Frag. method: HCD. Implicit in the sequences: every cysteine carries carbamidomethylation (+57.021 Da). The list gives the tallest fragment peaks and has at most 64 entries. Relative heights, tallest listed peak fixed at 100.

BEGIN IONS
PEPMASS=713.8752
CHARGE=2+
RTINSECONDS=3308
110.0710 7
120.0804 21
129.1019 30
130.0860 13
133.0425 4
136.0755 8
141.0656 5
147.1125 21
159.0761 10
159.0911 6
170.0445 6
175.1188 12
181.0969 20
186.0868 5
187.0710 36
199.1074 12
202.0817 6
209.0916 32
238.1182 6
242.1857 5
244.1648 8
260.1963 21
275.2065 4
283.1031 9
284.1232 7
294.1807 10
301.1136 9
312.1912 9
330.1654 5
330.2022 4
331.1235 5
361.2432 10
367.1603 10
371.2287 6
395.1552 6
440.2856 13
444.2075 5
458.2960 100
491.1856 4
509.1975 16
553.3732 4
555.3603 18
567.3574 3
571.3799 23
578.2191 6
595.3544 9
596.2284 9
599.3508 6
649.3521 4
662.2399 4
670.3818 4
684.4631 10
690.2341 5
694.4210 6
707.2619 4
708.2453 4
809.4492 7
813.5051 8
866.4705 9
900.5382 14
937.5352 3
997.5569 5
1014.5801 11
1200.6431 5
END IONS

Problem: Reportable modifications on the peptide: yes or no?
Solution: No.

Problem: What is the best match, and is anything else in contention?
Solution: EPGENSEILPTLK
Conf.: 99%

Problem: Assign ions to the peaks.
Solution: 458.2960 y4; 187.0710 int. GE; 209.0916 b2-H2O; 129.1019 y1-H2O; 571.3799 y5; 260.1963 y2; 147.1125 y1; 509.1975 b5-H2O; 900.5382 y8; 440.2856 y4-H2O; 130.0860 y1-NH3; 199.1074 a2; 1014.5801 y9; 361.2432 y3; 159.0761 int. GE-CO; 294.1807 int. LPT-H2O; 684.4631 y6; 301.1136 int. GEN; 596.2284 b6-H2O; 283.1031 int. GEN-H2O; 312.1912 int. LPT; 813.5051 y7; 284.1232 b3; 395.1552 b4-H2O; 202.0817 int. NS; 242.1857 y2-H2O; 330.1654 int. SEI; 331.1235 int. ENS; 1200.6431 y11; 444.2075 int. NSEI; 997.5569 y9-NH3; 553.3732 y5-H2O; 649.3521 y12^2+